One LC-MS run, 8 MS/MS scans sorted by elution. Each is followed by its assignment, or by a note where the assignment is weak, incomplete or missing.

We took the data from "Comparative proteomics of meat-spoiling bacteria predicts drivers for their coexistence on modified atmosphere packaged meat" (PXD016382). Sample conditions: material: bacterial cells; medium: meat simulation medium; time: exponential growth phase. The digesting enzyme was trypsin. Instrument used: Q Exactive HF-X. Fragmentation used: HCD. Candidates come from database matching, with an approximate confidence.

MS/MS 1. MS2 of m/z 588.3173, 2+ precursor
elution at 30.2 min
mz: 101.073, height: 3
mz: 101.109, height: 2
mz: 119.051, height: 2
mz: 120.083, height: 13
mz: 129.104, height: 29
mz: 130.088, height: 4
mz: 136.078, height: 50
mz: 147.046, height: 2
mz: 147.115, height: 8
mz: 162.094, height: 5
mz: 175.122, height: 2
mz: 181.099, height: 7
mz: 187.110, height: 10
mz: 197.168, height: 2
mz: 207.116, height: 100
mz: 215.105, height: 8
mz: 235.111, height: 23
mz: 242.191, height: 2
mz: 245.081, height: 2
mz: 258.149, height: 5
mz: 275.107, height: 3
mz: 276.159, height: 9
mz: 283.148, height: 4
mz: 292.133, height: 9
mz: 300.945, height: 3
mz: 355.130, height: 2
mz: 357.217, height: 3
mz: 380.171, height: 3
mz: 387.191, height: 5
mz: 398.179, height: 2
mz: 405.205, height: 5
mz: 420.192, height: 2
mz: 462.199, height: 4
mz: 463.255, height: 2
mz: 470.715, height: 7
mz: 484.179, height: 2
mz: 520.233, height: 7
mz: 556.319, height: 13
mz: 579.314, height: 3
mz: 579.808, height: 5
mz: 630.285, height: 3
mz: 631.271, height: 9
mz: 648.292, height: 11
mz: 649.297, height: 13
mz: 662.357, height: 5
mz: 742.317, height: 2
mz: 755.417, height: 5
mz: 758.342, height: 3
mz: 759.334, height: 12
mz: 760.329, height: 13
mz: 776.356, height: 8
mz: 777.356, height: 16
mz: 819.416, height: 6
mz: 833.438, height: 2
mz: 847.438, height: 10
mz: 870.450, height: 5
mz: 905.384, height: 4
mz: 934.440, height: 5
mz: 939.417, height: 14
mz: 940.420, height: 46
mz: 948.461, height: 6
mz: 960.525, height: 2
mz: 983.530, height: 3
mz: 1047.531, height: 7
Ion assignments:
147.115,y(1) +K
276.159,y(2) +E
405.205,y(3) +E
833.438,y(7)
948.461,y(8) +D
1047.531,y(9) +V
129.104,y(1)-H2O
130.088,y(1)-NH3
258.149,y(2)-H2O
387.191,y(3)-H2O
101.109,a(1)
579.314,precursor-H2O^2
579.808,precursor-NH3^2
First choice: KVDSLEVEEK
Match confidence: 0.90
Close rivals: none
Formula: C50H86N12O20
From protein: ATP-dependent RecD2 DNA helicase (recD2, A0AAW8RB25)
Taxon: Carnobacterium divergens
Observed mass: 1174.620 Da
Apparently also in the isolation window: SFYQQDEEK, charge 2, m/z 587.26; its peaks: b(2) 235.111, b(3) 398.179, y(4) 520.233, y(5) 648.292, y(6) 776.356, y(7) 939.417

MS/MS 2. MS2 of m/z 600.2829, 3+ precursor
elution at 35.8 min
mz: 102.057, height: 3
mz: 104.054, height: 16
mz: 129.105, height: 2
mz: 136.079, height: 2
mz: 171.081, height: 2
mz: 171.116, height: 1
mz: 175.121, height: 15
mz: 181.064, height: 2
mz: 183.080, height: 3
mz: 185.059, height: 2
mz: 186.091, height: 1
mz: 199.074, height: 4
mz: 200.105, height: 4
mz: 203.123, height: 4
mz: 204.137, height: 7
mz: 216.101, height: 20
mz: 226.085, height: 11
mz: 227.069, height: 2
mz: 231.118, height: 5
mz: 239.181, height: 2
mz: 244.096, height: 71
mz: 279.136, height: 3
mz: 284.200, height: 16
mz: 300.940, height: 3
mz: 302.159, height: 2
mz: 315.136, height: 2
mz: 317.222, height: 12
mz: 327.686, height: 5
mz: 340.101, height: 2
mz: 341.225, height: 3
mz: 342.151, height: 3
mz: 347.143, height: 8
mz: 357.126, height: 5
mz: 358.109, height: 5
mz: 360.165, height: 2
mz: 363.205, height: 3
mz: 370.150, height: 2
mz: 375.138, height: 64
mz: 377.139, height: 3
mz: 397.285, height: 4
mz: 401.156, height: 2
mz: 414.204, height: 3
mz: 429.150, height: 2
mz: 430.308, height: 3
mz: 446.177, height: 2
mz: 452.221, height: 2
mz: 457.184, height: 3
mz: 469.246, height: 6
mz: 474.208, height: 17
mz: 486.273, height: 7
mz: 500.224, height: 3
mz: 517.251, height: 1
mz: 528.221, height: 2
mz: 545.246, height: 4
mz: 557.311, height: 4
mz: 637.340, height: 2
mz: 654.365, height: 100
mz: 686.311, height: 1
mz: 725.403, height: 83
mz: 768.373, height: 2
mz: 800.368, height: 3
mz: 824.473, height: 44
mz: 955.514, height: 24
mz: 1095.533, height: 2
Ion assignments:
686.311,y(11)^2
800.368,y(13)^2 +LD
200.105,b(2) +AQ
104.054,Imm-M
First choice: AQLDFDEQKAEEM[+15.9949]TK
Match confidence: 0.60
Close rivals: anything else (0.40)
Observed mass: 1797.827 Da

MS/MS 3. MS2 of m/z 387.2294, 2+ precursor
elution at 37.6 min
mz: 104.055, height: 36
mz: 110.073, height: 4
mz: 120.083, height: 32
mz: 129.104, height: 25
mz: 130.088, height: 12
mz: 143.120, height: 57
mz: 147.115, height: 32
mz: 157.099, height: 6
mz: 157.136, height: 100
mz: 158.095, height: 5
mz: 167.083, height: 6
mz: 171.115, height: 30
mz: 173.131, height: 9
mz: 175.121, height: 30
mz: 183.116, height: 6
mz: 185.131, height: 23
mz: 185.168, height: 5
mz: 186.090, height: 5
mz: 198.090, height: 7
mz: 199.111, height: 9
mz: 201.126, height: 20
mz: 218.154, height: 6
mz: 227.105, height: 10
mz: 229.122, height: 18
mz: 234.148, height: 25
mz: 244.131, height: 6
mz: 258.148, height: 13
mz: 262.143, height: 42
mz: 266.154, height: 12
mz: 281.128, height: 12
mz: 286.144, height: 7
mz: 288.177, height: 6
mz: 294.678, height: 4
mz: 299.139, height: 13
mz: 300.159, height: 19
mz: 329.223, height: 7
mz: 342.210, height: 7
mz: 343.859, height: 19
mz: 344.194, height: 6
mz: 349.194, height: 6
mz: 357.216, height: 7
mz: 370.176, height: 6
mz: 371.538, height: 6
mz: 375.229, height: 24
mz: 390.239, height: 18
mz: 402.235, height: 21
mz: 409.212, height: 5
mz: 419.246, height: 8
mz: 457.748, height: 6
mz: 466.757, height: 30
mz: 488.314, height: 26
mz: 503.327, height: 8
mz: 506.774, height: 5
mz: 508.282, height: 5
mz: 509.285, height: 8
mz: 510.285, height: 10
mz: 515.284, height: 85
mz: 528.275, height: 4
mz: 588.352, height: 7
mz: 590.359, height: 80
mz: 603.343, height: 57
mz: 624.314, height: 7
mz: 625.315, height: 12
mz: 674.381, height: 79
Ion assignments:
147.115,y(1) +K
262.143,y(2) +D
375.229,y(3) +L
488.314,y(4) +L
603.343,y(5) +D
674.381,y(6) +A
171.115,b(2) +VA
286.144,b(3) +D
129.104,y(1)-H2O
130.088,y(1)-NH3
244.131,y(2)-H2O
357.216,y(3)-H2O
143.120,a(2)
258.148,a(3)
300.159,int(ADL)
342.210,int(DLL)
First choice: VADLLDK
Match confidence: 0.99
Close rivals: none
Formula: C34H60N8O12
From protein: Adenylosuccinate synthetase (purA, A0A2R8A4T9)
Taxon: Carnobacterium divergens
Observed mass: 772.444 Da

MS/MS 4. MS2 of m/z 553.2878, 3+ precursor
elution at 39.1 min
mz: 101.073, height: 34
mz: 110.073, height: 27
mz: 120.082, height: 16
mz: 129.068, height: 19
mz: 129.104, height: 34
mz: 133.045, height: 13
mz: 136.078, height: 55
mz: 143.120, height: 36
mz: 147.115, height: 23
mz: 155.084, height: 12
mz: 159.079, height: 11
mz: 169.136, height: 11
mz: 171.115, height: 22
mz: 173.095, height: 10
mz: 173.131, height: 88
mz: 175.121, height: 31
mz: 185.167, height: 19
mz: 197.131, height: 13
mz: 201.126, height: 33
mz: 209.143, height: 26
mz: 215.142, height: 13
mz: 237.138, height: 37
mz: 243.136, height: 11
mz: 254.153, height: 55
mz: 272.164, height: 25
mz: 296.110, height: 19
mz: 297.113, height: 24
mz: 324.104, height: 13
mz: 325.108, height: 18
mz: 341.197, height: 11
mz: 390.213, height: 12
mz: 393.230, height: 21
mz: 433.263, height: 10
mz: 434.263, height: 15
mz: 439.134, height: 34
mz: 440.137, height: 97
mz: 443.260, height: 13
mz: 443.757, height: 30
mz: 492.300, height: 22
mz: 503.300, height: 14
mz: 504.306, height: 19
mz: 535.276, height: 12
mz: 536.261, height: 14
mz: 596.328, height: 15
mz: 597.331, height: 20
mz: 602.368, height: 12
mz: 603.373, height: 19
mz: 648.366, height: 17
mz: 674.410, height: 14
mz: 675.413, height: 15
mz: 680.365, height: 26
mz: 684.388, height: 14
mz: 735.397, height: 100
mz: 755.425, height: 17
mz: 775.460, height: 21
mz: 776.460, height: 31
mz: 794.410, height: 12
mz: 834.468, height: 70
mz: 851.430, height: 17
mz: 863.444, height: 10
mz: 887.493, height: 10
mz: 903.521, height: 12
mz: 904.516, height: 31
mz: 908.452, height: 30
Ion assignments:
175.121,y(1) +R
684.388,y(6)
755.425,y(7) +A
171.115,b(2) +AV
143.120,a(2)
110.073,Imm-H
First choice: AVVDEEM[+15.9949]IATGTHIR
Match confidence: 0.90
Close rivals: none
Formula: C69H116N20O25S
From protein: Thioesterase (CKN69_10420, A0A2R8A0F6)
Taxon: Carnobacterium divergens
Observed mass: 1656.842 Da

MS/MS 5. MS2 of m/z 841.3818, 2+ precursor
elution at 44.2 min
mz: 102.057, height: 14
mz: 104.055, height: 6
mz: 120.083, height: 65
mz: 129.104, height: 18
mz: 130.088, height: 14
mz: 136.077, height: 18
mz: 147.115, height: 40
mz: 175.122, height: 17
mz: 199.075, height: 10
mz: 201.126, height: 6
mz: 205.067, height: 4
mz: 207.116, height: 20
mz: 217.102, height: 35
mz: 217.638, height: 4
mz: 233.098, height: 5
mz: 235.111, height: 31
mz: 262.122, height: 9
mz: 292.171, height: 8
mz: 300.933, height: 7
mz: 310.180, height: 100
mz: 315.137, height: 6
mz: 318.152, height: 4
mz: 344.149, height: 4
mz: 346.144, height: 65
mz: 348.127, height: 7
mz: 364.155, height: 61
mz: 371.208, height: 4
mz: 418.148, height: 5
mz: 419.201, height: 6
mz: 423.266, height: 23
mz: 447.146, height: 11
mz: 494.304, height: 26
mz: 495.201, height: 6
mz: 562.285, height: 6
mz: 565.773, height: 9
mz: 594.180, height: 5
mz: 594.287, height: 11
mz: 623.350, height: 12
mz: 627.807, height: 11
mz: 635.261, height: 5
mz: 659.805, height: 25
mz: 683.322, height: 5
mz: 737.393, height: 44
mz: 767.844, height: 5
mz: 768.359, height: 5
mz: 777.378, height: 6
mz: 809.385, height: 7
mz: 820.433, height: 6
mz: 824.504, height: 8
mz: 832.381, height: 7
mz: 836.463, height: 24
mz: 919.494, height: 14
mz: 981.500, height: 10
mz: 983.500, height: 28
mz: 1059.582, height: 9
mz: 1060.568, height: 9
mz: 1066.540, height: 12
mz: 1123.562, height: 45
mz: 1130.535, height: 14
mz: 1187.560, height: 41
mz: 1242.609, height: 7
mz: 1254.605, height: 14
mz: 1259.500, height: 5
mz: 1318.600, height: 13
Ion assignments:
147.115,y(1) +K
310.180,y(2) +Y
423.266,y(3) +I
494.304,y(4) +A
623.350,y(5) +E
737.393,y(6) +N
836.463,y(7) +V
983.500,y(8) +M[+15.9949]
1130.535,y(9) +M[+15.9949]
565.773,y(9)^2
1187.560,y(10) +G
594.287,y(10)^2
1318.600,y(11) +M
659.805,y(11)^2
767.844,y(13)^2 +SE
235.111,b(2) +FS
364.155,b(3) +E
495.201,b(4) +M
1259.500,b(11)
129.104,y(1)-H2O
130.088,y(1)-NH3
292.171,y(2)-H2O
1066.540,y(9)-CH4SO
1123.562,y(10)-CH4SO
562.285,y(10)-CH4SO^2
1254.605,y(11)-CH4SO
627.807,y(11)-CH4SO^2
217.102,b(2)-H2O
346.144,b(3)-H2O
635.261,b(6)-CH4SO
207.116,a(2)
809.385,precursor-CH4SO^2
832.381,precursor-H2O^2
205.067,int(GM[+15.9949])
348.127,int(SEM)
102.057,Imm-E
104.055,Imm-M
120.083,Imm-F
136.077,Imm-Y
First choice: FSEMGM[+15.9949]M[+15.9949]VNEAIYK
Match confidence: 0.99
Close rivals: none
Formula: C72H112N16O24S3
Observed mass: 1680.749 Da

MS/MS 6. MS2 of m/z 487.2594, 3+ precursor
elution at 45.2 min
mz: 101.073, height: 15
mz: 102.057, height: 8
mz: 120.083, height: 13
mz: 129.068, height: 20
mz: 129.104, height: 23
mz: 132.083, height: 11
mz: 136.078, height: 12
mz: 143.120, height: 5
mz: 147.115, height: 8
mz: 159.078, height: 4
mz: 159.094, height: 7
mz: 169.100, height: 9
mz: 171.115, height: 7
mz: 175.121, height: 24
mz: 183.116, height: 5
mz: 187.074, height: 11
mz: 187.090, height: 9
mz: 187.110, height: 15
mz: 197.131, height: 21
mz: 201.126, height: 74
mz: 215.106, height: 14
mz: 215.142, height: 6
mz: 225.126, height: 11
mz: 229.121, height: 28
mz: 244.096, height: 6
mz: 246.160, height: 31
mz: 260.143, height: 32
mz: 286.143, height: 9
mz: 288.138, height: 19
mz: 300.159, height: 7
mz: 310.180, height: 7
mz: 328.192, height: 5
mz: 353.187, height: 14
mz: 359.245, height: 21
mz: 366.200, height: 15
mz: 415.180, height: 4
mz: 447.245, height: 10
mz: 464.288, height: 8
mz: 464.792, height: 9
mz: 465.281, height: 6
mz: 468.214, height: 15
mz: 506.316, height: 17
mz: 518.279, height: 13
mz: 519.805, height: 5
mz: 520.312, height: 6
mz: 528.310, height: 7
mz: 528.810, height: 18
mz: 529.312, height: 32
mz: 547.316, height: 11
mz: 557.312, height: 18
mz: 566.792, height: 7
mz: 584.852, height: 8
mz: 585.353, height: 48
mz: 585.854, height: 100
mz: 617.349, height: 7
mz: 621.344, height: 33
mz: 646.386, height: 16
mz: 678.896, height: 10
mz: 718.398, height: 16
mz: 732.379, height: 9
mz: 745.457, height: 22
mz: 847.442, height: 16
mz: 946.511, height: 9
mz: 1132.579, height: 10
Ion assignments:
147.115,y(1) +K
310.180,y(2) +Y
447.245,y(3) +H
518.279,y(4) +A
617.349,y(5) +V
718.398,y(6) +T
847.442,y(7) +E
946.511,y(8) +V
1132.579,y(10) +GE
566.792,y(10)^2
215.106,b(2) +VD
328.192,b(3) +I
129.104,y(1)-H2O
187.110,a(2)
102.057,Imm-E
136.078,Imm-Y
First choice: VDIGEVETVAHYK
Match confidence: 0.90
Close rivals: none
Formula: C65H102N16O22
Observed mass: 1458.756 Da

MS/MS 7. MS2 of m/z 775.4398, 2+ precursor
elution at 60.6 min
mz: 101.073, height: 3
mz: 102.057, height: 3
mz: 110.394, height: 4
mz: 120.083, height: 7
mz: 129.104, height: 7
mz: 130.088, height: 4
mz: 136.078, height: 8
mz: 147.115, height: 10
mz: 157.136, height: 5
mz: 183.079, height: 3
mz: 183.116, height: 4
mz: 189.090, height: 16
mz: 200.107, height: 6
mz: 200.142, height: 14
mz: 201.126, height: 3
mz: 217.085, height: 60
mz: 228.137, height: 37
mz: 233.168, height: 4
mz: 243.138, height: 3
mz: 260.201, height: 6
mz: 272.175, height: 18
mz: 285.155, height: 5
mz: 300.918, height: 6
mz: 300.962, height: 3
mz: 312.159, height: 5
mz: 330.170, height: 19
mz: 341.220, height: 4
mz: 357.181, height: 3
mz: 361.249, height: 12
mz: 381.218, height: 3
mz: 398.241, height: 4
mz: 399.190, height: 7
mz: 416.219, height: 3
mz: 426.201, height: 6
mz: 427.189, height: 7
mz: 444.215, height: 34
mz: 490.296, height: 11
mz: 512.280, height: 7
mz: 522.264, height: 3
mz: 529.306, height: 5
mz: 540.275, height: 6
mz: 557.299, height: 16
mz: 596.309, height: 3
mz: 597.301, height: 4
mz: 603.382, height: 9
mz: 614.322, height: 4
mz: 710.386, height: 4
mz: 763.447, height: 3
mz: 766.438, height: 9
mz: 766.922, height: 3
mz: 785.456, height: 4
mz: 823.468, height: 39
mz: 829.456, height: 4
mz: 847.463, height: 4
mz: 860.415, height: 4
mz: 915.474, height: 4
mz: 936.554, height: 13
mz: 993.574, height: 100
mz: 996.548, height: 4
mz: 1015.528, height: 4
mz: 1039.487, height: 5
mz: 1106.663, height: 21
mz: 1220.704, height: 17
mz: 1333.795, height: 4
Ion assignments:
147.115,y(1) +K
260.201,y(2) +L
361.249,y(3) +T
490.296,y(4) +E
603.382,y(5) +L
766.438,y(6) +Y
823.468,y(7) +G
936.554,y(8) +L
993.574,y(9) +G
1106.663,y(10) +I
1220.704,y(11) +N
1333.795,y(12) +L
217.085,b(2) +SE
330.170,b(3) +L
444.215,b(4) +N
557.299,b(5) +I
614.322,b(6) +G
129.104,y(1)-H2O
130.088,y(1)-NH3
312.159,b(3)-H2O
426.201,b(4)-H2O
427.189,b(4)-NH3
540.275,b(5)-NH3
596.309,b(6)-H2O
597.301,b(6)-NH3
710.386,b(7)-NH3
189.090,a(2)
416.219,a(4)
529.306,a(5)
766.922,precursor-NH3^2
200.142,int(LN-CO)
228.137,int(LN)
243.138,int(EL)
341.220,int(LNI)
357.181,int(ELN)
102.057,Imm-E
136.078,Imm-Y
First choice: SELNIGLGYLETLK
Match confidence: 0.99
Close rivals: none
Formula: C70H116N16O23
Observed mass: 1548.865 Da

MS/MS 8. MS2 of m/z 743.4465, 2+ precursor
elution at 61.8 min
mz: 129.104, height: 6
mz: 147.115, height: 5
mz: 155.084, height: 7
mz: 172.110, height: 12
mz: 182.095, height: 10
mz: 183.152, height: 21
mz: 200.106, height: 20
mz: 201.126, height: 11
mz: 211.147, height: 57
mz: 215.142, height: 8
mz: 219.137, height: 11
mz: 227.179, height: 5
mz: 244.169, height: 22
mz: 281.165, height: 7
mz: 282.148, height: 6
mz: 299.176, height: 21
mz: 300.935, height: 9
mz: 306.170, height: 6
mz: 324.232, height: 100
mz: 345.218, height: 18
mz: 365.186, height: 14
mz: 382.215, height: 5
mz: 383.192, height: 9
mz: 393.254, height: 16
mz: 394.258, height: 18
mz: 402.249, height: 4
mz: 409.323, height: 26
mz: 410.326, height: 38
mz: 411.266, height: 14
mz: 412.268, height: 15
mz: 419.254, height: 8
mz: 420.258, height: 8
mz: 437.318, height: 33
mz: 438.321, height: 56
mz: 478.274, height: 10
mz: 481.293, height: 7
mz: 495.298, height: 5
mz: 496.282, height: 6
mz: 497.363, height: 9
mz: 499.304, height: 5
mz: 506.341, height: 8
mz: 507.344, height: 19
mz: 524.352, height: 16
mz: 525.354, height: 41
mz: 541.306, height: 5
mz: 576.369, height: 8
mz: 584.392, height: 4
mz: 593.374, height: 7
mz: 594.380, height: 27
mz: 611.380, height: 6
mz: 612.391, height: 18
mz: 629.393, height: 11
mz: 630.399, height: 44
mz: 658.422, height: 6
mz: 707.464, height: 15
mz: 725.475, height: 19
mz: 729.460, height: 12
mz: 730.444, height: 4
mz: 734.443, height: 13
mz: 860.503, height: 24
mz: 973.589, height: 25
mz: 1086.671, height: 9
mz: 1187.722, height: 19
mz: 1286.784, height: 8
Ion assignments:
147.115,y(1) +K
244.169,y(2) +P
345.218,y(3) +T
658.422,y(6) +TLV
729.460,y(7) +A
860.503,y(8) +M
973.589,y(9) +L
1086.671,y(10) +L
1187.722,y(11) +T
1286.784,y(12) +V
200.106,b(2) +QA
299.176,b(3) +V
129.104,y(1)-H2O
182.095,b(2)-H2O
281.165,b(3)-H2O
282.148,b(3)-NH3
382.215,b(4)-H2O
495.298,b(5)-H2O
496.282,b(5)-NH3
172.110,a(2)
734.443,precursor-H2O^2
411.266,int(LVTP)
First choice: QAVTLLMATLVTPK
Match confidence: 0.99
Close rivals: none
Formula: C67H120N16O19S
Observed mass: 1484.878 Da